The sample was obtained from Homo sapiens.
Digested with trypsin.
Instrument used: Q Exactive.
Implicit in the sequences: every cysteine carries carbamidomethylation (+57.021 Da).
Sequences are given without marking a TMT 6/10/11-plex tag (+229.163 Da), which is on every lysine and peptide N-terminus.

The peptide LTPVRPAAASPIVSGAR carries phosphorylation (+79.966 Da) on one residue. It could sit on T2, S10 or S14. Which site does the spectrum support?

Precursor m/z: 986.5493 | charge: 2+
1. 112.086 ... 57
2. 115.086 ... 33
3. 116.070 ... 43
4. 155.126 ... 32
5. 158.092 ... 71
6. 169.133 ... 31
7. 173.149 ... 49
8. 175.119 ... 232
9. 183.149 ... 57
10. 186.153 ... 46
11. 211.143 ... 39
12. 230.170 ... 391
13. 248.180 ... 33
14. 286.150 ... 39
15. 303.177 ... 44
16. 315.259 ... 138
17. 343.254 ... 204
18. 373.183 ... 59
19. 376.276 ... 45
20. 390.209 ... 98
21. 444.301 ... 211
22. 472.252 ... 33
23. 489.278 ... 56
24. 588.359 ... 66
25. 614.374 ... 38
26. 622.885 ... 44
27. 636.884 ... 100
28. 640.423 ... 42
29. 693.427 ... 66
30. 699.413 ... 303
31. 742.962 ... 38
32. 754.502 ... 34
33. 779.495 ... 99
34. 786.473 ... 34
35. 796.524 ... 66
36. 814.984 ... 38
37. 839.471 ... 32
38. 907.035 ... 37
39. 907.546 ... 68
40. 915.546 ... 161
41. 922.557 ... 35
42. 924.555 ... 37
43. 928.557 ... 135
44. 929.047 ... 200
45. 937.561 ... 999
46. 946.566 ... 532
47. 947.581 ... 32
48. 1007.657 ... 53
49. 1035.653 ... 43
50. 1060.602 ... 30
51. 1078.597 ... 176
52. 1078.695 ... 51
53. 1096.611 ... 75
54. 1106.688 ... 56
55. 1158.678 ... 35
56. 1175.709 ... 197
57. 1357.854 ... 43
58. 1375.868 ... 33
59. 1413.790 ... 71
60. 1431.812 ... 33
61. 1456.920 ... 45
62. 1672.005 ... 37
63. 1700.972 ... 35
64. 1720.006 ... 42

The ion evidence from y_4 at 390.209, y_5 at 489.278 and y_7 at 699.413 matches a modified S10 and not a modification on S14. Ion(s) b_2 at 444.301, b_5 at 796.524 and b_9 at 1106.688: match for S10, no match for T2. Site: S10. Peptide: LTPVRPAAAS[+79.9663]PIVSGAR.

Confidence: 99%
Assigned peaks: R-17 immonium 112.086; y_1-17 158.092; y_1 175.119; PI-28 internal 183.149; PI internal 211.143; whole tag 230.170; y_3-17 286.150; y_3 303.177; a_1 315.259; b_1 343.254; y_4-17 373.183; y_4 390.209; b_2 444.301; y_5-17 472.252; y_5 489.278; b_10-98^2 588.359; b_11-98^2 636.884; b_4 640.423; b_12-98^2 693.427; y_7 699.413; b_13-98^2 742.962; b_5-17 779.495; b_14-98^2 786.473; b_5 796.524; b_15-98^2 814.984; y_9-98 839.471; precursor-98^2 937.561; b_7-17 947.581; a_8 1007.657; b_8 1035.653; y_12-98 1078.597; a_9 1078.695; b_9 1106.688; b_10-98 1175.709